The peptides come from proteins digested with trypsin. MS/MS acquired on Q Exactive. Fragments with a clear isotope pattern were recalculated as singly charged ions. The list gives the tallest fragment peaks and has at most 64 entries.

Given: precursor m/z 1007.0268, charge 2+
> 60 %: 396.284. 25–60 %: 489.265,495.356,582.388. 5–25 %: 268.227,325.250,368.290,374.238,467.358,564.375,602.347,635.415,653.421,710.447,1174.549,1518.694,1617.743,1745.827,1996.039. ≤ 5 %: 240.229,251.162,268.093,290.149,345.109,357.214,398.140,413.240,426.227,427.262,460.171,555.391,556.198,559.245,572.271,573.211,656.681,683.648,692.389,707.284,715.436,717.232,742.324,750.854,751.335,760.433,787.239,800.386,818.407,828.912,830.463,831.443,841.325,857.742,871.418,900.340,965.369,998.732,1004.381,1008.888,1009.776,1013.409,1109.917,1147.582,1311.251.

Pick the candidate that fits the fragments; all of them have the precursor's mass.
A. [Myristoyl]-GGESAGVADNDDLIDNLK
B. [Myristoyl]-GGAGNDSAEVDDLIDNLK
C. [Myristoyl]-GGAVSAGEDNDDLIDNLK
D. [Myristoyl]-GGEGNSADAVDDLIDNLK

C, namely [Myristoyl]-GGAVSAGEDNDDLIDNLK. Matched ions (b and y): 9 for A, 10 for B, 16 for C and 8 for D.

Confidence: 90%
Matched peaks:
| m/z | ion |
|---|---|
| 240.229 | a(1)+ |
| 268.227 | b(1)+ |
| 325.250 | b(2)+ |
| 357.214 | y(3)-NH3+ |
| 368.290 | a(3)+ |
| 374.238 | y(3)+ |
| 396.284 | b(3)+ |
| 467.358 | a(4)+ |
| 489.265 | y(4)+ |
| 495.356 | b(4)+ |
| 564.375 | b(5)-H2O+ |
| 582.388 | b(5)+ |
| 602.347 | y(5)+ |
| 635.415 | b(6)-H2O+ |
| 653.421 | b(6)+ |
| 710.447 | b(7)+ |
| 715.436 | y(6)+ |
| 750.854 | y(14)-H2O++ |
| 751.335 | y(14)-NH3++ |
| 800.386 | y(15)-H2O++ |
| 830.463 | y(7)+ |
| 1174.549 | y(10)+ |
| 1518.694 | y(14)+ |
| 1617.743 | y(15)+ |
| 1745.827 | y(17)+ |